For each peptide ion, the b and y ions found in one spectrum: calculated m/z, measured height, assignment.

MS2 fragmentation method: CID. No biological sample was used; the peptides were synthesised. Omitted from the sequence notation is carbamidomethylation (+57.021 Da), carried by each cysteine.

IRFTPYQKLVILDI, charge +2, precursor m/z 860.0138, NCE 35
mass=270.1924;height=2 "b2"
mass=360.2129;height=3 "y3"
mass=417.2609;height=3 "b3"
mass=473.2970;height=3 "y4"
mass=517.7927;height=2 "b8^2+"
mass=518.3085;height=49 "b4"
mass=572.3654;height=4 "y5"
mass=574.3348;height=20 "b9^2+"
mass=601.3632;height=4 "y10^2+"
mass=615.3613;height=9 "b5"
mass=623.8690;height=19 "b10^2+"
mass=651.8870;height=2 "y11^2+"
mass=680.4110;height=48 "b11^2+"
mass=685.4495;height=4 "y6"
mass=725.4212;height=7 "y12^2+"
mass=736.9530;height=34 "b12^2+"
mass=778.4246;height=17 "b6"
mass=794.4665;height=100 "b13^2+"
mass=803.4718;height=36 "y13^2+"
mass=813.5444;height=10 "y7"
mass=906.4832;height=51 "b7"
mass=941.6030;height=1 "y8"
mass=1034.5781;height=21 "b8"
mass=1104.6664;height=1 "y9"
mass=1147.6622;height=25 "b9"
mass=1201.7191;height=5 "y10"
mass=1246.7307;height=35 "b10"
mass=1302.7667;height=1 "y11"
mass=1359.8147;height=5 "b11"
mass=1449.8352;height=2 "y12"
mass=1472.8988;height=2 "b12"

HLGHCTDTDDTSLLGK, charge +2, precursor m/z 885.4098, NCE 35
mass=251.1503;height=7 "b2"
mass=308.1717;height=5 "b3"
mass=317.2183;height=12 "y3"
mass=430.3024;height=7 "y4"
mass=445.2306;height=7 "b4"
mass=517.3344;height=17 "y5"
mass=519.2089;height=10 "b9^2+"
mass=532.7590;height=5 "y10^2+"
mass=576.7224;height=12 "b10^2+"
mass=605.2613;height=12 "b5"
mass=618.3821;height=69 "y6"
mass=627.2462;height=5 "b11^2+"
mass=663.2981;height=5 "y12^2+"
mass=670.7622;height=33 "b12^2+"
mass=706.3090;height=7 "b6"
mass=727.3043;height=33 "b13^2+"
mass=731.8276;height=19 "y13^2+"
mass=733.4091;height=36 "y7"
mass=760.3383;height=40 "y14^2+"
mass=783.8463;height=50 "b14^2+"
mass=812.3570;height=40 "b15^2+"
mass=816.8803;height=57 "y15^2+"
mass=821.3359;height=100 "b7"
mass=848.4360;height=12 "y8"
mass=922.3836;height=7 "b8"
mass=949.4836;height=40 "y9"
mass=1037.4105;height=43 "b9"
mass=1064.5106;height=17 "y10"
mass=1152.4375;height=67 "b10"
mass=1165.5583;height=26 "y11"
mass=1253.4851;height=7 "b11"
mass=1325.5890;height=36 "y12"
mass=1340.5172;height=12 "b12"
mass=1453.6012;height=29 "b13"
mass=1462.6478;height=21 "y13"
mass=1519.6693;height=76 "y14"
mass=1566.6853;height=38 "b14"
mass=1623.7068;height=5 "b15"

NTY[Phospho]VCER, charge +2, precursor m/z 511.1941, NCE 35
mass=175.1190;height=16 "y1"
mass=216.0979;height=35 "b2"
mass=304.1616;height=12 "y2"
mass=403.6488;height=4 "y5^2+"
mass=454.1726;height=55 "y6^2+"
mass=459.1275;height=28 "b3"
mass=464.1922;height=37 "y3"
mass=558.1960;height=15 "b4"
mass=563.2606;height=61 "y4"
mass=718.2266;height=7 "b5"
mass=806.2903;height=100 "y5"
mass=847.2692;height=11 "b6"
mass=907.3380;height=2 "y6"

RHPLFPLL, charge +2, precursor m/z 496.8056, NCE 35
mass=245.1860;height=7 "y2"
mass=252.6557;height=6 "b4^2+"
mass=294.1673;height=10 "b2"
mass=326.1899;height=6 "b5^2+"
mass=342.2387;height=61 "y3"
mass=374.7163;height=57 "b6^2+"
mass=418.7551;height=2 "y7^2+"
mass=431.2583;height=100 "b7^2+"
mass=489.3072;height=27 "y4"
mass=504.3041;height=25 "b4"
mass=602.3912;height=1 "y5"
mass=651.3726;height=88 "b5"
mass=699.4440;height=14 "y6"
mass=748.4253;height=8 "b6"
mass=861.5094;height=10 "b7"